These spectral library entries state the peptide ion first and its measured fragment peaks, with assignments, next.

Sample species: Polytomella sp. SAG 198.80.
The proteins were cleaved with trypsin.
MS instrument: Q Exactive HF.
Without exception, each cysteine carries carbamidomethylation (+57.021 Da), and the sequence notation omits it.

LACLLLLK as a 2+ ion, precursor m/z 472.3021
103.05 17
110.07 49
120.08 598
129.10 192 y1-H2O
130.09 69 y1-NH3
133.04 53 immonium C(cam)
136.07 79
143.12 16
145.06 15
147.11 141 y1
157.13 140 a2
159.09 38
175.12 110
177.10 40
187.14 34
191.12 29
197.13 26
198.09 35
199.18 35
201.12 42
205.10 52
210.70 72
213.09 96
217.13 99
230.11 31
232.07 63
233.16 65
235.12 34
243.13 39
246.13 94
251.15 33
254.15 42
260.20 172 y2
261.16 58
274.12 150
284.12 88
294.18 77
299.17 65
303.91 66
317.16 42
340.26 90 internal LLL
345.15 352 b3
370.21 105
373.28 174 y3
387.20 615 internal CLL
391.23 285
412.26 137
458.24 181 b4
474.26 197
483.27 117
486.36 178 y4
500.29 185 internal CLLL
516.25 109
525.34 101
528.29 130
543.33 157
571.32 199 b5
583.28 147
599.44 268 y5
639.39 257
724.41 191
729.46 174
759.47 618 y6
830.51 999 y7
Confidence: 99%

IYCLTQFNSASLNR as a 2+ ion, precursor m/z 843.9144
120.08 11 immonium F
129.10 15
133.04 17 immonium C(cam)
136.08 22 immonium Y
175.12 16 y1
205.10 18
246.13 25 internal CL-CO
249.16 43 a2
258.13 16
274.12 14 internal CL
276.13 20
277.15 27 b2
324.10 22 internal YC
346.17 51
357.16 23 internal CLT-H2O
375.17 25 internal CLT
402.24 11 y3
437.18 121 b3
489.28 42 y4
520.28 87
560.32 40 y5
589.24 10
616.30 20
647.35 73 y6
656.35 21
670.33 11
675.30 10
694.32 12
697.38 22
703.32 11
717.67 11
744.36 53 y7-NH3
755.39 13
761.39 199 y7
767.35 15
770.36 32
775.38 22
799.38 39
804.38 16
819.38 22
835.43 20
858.41 37
891.42 33 y8-NH3
908.45 411 y8
971.45 22
988.47 31
1019.48 109 y9-NH3
1036.51 449 y9
1076.51 35
1093.54 27
1119.54 120
1137.56 999 y10
1230.62 99
1232.64 169 y11-H2O
1250.64 556 y11
1410.67 552 y12
Confidence: 99%

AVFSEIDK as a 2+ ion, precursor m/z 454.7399
110.07 12
120.08 287 immonium F
129.10 78 y1-H2O
130.09 32 y1-NH3
136.08 51
143.12 209 a2
147.11 85 y1
159.11 33
171.11 51 b2
173.13 55
175.12 39
187.11 46
197.13 10
199.07 11
201.12 26 internal ID-CO
204.14 10
207.11 31 internal FS-CO
210.91 16
215.14 17
223.11 12
226.16 79
229.12 14 internal ID
233.17 268
235.11 39 internal FS
244.17 659
262.14 135 y2
294.15 17
313.19 12
318.15 10
330.18 42
334.18 12 internal VFS
337.60 13
341.18 14
346.14 189 internal FSE-H2O
348.19 21
359.20 26
364.15 139 internal FSE
375.22 141 y3
385.17 32
401.19 17
402.72 24
403.18 23
445.19 19 internal SEID
449.24 34
460.24 66
464.08 19
477.24 39 internal FSEI
486.25 47 y4-H2O
493.19 23
504.27 90 y4
559.31 58
591.30 530 y5
646.34 657
720.36 71 y6-H2O
738.37 999 y6
759.42 127
Confidence: 99%